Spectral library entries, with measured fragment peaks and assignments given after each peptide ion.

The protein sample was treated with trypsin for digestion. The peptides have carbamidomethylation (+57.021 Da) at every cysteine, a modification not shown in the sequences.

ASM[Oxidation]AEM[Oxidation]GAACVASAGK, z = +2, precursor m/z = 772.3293
m/z = 129.102 I = 14 ann = y_1-H2O
m/z = 147.113 I = 12 ann = y_1
m/z = 175.118 I = 9
m/z = 204.134 I = 34 ann = y_2
m/z = 216.281 I = 55
m/z = 216.295 I = 16
m/z = 216.304 I = 13
m/z = 216.313 I = 9
m/z = 219.079 I = 12 ann = internal M[Oxidation]A
m/z = 224.102 I = 8
m/z = 253.093 I = 59
m/z = 275.170 I = 29 ann = y_3
m/z = 288.101 I = 8 ann = b_3-H2O
m/z = 306.111 I = 36 ann = b_3
m/z = 316.095 I = 15
m/z = 348.122 I = 26 ann = internal M[Oxidation]AE
m/z = 362.203 I = 57 ann = y_4
m/z = 366.176 I = 36
m/z = 377.148 I = 14 ann = b_4
m/z = 433.239 I = 53 ann = y_5
m/z = 529.236 I = 9
m/z = 532.308 I = 12 ann = y_6
m/z = 671.315 I = 26
m/z = 692.336 I = 37 ann = y_7
m/z = 728.337 I = 15
m/z = 731.330 I = 9
m/z = 740.336 I = 14
m/z = 744.370 I = 51
m/z = 754.358 I = 11
m/z = 763.370 I = 45 ann = y_8
m/z = 770.319 I = 8
m/z = 834.409 I = 11 ann = y_9
m/z = 874.203 I = 9
m/z = 891.432 I = 100 ann = y_10
m/z = 974.468 I = 29 ann = y_11-CH4SO
m/z = 1038.467 I = 42 ann = y_11
m/z = 1103.514 I = 12 ann = y_12-CH4SO
m/z = 1167.504 I = 28 ann = y_12
m/z = 1174.548 I = 13 ann = y_13-CH4SO
m/z = 1238.543 I = 41 ann = y_13
Confidence: almost certain

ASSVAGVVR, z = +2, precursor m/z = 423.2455
m/z = 110.071 I = 1
m/z = 113.071 I = 5
m/z = 129.102 I = 4 ann = internal GV-CO
m/z = 130.086 I = 2
m/z = 131.081 I = 11 ann = a_2
m/z = 136.075 I = 2
m/z = 141.066 I = 3 ann = b_2-H2O
m/z = 141.102 I = 10
m/z = 143.118 I = 2 ann = internal VA-CO
m/z = 147.113 I = 2
m/z = 157.061 I = 2 ann = internal SS-H2O
m/z = 157.097 I = 1 ann = internal GV
m/z = 158.092 I = 2 ann = y_1-NH3
m/z = 159.076 I = 11 ann = b_2
m/z = 159.113 I = 21 ann = internal SV-CO
m/z = 169.097 I = 3 ann = internal SV-H2O
m/z = 171.112 I = 2 ann = internal VA
m/z = 171.149 I = 2
m/z = 175.071 I = 2 ann = internal SS
m/z = 175.119 I = 14 ann = y_1
m/z = 183.076 I = 2
m/z = 185.164 I = 2
m/z = 187.107 I = 7 ann = internal SV
m/z = 189.087 I = 2
m/z = 210.087 I = 14
m/z = 210.124 I = 1
m/z = 212.139 I = 3
m/z = 214.268 I = 4
m/z = 214.281 I = 3
m/z = 214.291 I = 1
m/z = 228.098 I = 18 ann = b_3-H2O
m/z = 228.134 I = 4 ann = internal VAG
m/z = 238.118 I = 2
m/z = 240.134 I = 5 ann = internal SVA-H2O
m/z = 246.108 I = 3 ann = b_3
m/z = 254.113 I = 1
m/z = 256.129 I = 4
m/z = 257.160 I = 7 ann = y_2-NH3
m/z = 258.144 I = 1 ann = internal SVA
m/z = 274.187 I = 5 ann = y_2
m/z = 281.160 I = 3
m/z = 282.144 I = 2
m/z = 299.171 I = 5
m/z = 299.207 I = 2
m/z = 309.156 I = 1
m/z = 317.181 I = 2 ann = a_4
m/z = 327.166 I = 4 ann = b_4-H2O
m/z = 327.201 I = 2 ann = internal VAGV
m/z = 335.205 I = 2 ann = y_7-H2O++
m/z = 345.176 I = 2 ann = b_4
m/z = 370.209 I = 1
m/z = 373.255 I = 4 ann = y_3
m/z = 413.249 I = 2 ann = y_4-NH3
m/z = 430.277 I = 45 ann = y_4
m/z = 484.287 I = 3 ann = y_5-NH3
m/z = 501.313 I = 100 ann = y_5
m/z = 600.382 I = 22 ann = y_6
m/z = 610.364 I = 1
m/z = 629.395 I = 1
m/z = 687.414 I = 38 ann = y_7
m/z = 738.425 I = 1
m/z = 756.435 I = 2 ann = y_8-H2O
m/z = 774.446 I = 6 ann = y_8
m/z = 784.427 I = 1
Confidence: almost certain

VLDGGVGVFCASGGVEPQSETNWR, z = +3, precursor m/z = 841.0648
m/z = 102.055 I = 2 ann = imm(E)
m/z = 115.086 I = 3
m/z = 120.081 I = 5 ann = imm(F)
m/z = 129.102 I = 7 ann = internal GV-CO
m/z = 133.043 I = 3 ann = imm(C(cam))
m/z = 136.076 I = 4
m/z = 157.097 I = 3 ann = internal GV
m/z = 175.119 I = 7 ann = y_1
m/z = 185.164 I = 10 ann = a_2
m/z = 198.123 I = 4 ann = internal PQ-CO
m/z = 199.143 I = 3
m/z = 202.082 I = 3 ann = internal SGG
m/z = 209.092 I = 3
m/z = 213.159 I = 6 ann = b_2
m/z = 214.118 I = 4 ann = internal GGV
m/z = 226.118 I = 14 ann = internal PQ
m/z = 301.149 I = 4 ann = internal SGGV
m/z = 308.105 I = 3 ann = internal FC
m/z = 313.150 I = 3 ann = internal PQS
m/z = 328.186 I = 4 ann = b_3
m/z = 329.145 I = 8 ann = internal DGGV
m/z = 337.150 I = 5
m/z = 361.197 I = 6 ann = y_2
m/z = 370.208 I = 2
m/z = 428.213 I = 3
m/z = 442.229 I = 3 ann = b_5
m/z = 451.708 I = 4 ann = y_7-H2O++
m/z = 457.240 I = 4
m/z = 475.240 I = 5 ann = y_3
m/z = 485.236 I = 4
m/z = 500.235 I = 3 ann = y_8-H2O++
m/z = 500.727 I = 9 ann = y_8-NH3++
m/z = 509.240 I = 44 ann = y_8++
m/z = 513.300 I = 4 ann = a_6
m/z = 541.297 I = 6 ann = b_6
m/z = 576.287 I = 15 ann = y_4
m/z = 580.303 I = 3 ann = b_7-H2O
m/z = 584.300 I = 3
m/z = 598.318 I = 6 ann = b_7
m/z = 661.265 I = 3
m/z = 669.390 I = 3 ann = a_8
m/z = 679.285 I = 3
m/z = 679.375 I = 3 ann = b_8-H2O
m/z = 697.385 I = 8 ann = b_8
m/z = 705.330 I = 10 ann = y_5
m/z = 792.361 I = 39 ann = y_6
m/z = 808.329 I = 4
m/z = 835.375 I = 2
m/z = 844.454 I = 2 ann = b_9
m/z = 903.396 I = 5 ann = y_7-NH3
m/z = 920.421 I = 10 ann = y_7
m/z = 955.556 I = 6
m/z = 999.460 I = 4 ann = y_8-H2O
m/z = 1000.452 I = 4 ann = y_8-NH3
m/z = 1017.472 I = 100 ann = y_8
m/z = 1075.516 I = 2 ann = b_11
m/z = 1128.500 I = 5 ann = y_9-H2O
m/z = 1146.515 I = 25 ann = y_9
m/z = 1245.578 I = 3 ann = y_10
m/z = 1258.584 I = 3 ann = b_14-H2O
m/z = 1276.595 I = 6 ann = b_14
m/z = 1302.604 I = 2 ann = y_11
m/z = 1359.631 I = 5 ann = y_12
m/z = 1446.656 I = 5 ann = y_13
Confidence: almost certain